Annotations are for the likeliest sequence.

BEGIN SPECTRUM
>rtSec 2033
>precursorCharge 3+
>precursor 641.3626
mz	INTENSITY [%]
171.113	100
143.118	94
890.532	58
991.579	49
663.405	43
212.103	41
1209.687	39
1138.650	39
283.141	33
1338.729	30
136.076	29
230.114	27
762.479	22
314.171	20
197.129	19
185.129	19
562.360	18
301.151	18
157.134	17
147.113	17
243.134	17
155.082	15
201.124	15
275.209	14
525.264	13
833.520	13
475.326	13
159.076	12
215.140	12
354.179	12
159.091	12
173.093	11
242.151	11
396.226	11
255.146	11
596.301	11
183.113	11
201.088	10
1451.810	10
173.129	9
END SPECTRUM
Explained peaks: 171.113 b2 | 143.118 a2 | 890.532 y9 | 991.579 y10 | 663.405 y6 | 212.103 int(AGT-18) | 1209.687 y12 | 1138.650 y11 | 1338.729 y13 | 230.114 int(AGT) | 762.479 y7 | 314.171 int(ALE) | 185.129 int(AL) | 562.360 y5 | 301.151 int(AAGT) | 157.134 int(AL-28) | 147.113 y1 | 243.134 int(LE) | 155.082 int(TA-18) | 201.124 int(VT) | 275.209 y2 | 475.326 y4 | 159.076 int(GT) | 215.140 int(LE-28) | 173.093 int(TA) | 242.151 b3 | 183.113 int(VT-18) | 201.088 int(EA) | 1451.810 y14 | 173.129 int(VT-28)
Proposed sequence: VAAGTALEAFTGAVTSSLKK
Chance of being right: 0.99
Mods: none | Chemical formula: C85H144N22O28 | Calculated mass: 1921.0520 Da | Matched intensity: 83% | Backbone bonds with an ion: 14 of 19 | Species: Nitrospira moscoviensis | Precursor neutral mass: 1921.066 Da | Order not shown by the fragments: V1-A2, G4-A6, G12-A13, S17-L18

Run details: Source species: Nitrospira moscoviensis. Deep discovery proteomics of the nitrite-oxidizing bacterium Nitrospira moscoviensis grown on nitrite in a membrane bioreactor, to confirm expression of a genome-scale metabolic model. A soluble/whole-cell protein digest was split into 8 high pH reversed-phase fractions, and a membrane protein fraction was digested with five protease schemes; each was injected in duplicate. The sample: strain: M-1; genome: NZ_CP011801.1; material: cells; medium: NOB mineral salts medium with nitrite; setting: membrane bioreactor, steady state; extract: membrane protein fraction (DDM solubilised). Proteins were cut into peptides with trypsin. Tandem mass spectra were obtained on Q Exactive.